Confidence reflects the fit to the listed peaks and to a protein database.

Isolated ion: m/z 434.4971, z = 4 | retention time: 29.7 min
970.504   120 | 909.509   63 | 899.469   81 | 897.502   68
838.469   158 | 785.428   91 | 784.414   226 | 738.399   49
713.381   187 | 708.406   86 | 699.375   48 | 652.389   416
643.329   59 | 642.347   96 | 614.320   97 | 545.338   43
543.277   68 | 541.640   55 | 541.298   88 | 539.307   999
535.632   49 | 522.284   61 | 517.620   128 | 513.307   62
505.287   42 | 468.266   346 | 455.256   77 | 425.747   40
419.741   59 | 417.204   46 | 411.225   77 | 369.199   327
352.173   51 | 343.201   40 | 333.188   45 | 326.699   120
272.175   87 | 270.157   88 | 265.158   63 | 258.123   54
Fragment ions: 369.199 y3 +HGR | 468.266 y4 +V | 539.307 y5 +A | 270.157 y5++ | 652.389 y6 +L | 326.699 y6++ | 838.469 y7 +W | 419.741 y7++ | 909.509 y8 +A | 455.256 y8++ | 517.620 y14+++ | 541.298 y15+++ +A | 513.307 b5 | 897.502 b9 | 352.173 y3-NH3 | 522.284 y5-NH3 | 411.225 y7-NH3++ | 258.123 internal AW
Candidate peptides:
1. LAAEKVDVAWLAVHGR | 99%
Modifications: none; Mass error: +0.9 ppm; Matched intensity: 65%; Backbone bonds with an ion: 9 of 15; Protein's organism: Myxococcus xanthus; Precursor neutral mass: 1733.959 Da; Residues the ladder does not order: A3-K5, V6-V8, H14-R16

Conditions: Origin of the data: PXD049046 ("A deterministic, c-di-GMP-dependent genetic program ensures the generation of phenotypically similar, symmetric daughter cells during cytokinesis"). Material from Myxococcus xanthus was analysed. Sample conditions: material: cells; treatment: biotin 100 µM and cephalexin 35 µg/ml; time: 4 h; medium: 1% CTT liquid medium; extract: streptavidin enrichment of biotinylated proteins, on-bead tryptic digest. Digestion enzyme: trypsin. How were the spectra acquired? On Orbitrap Exploris 480, using HCD.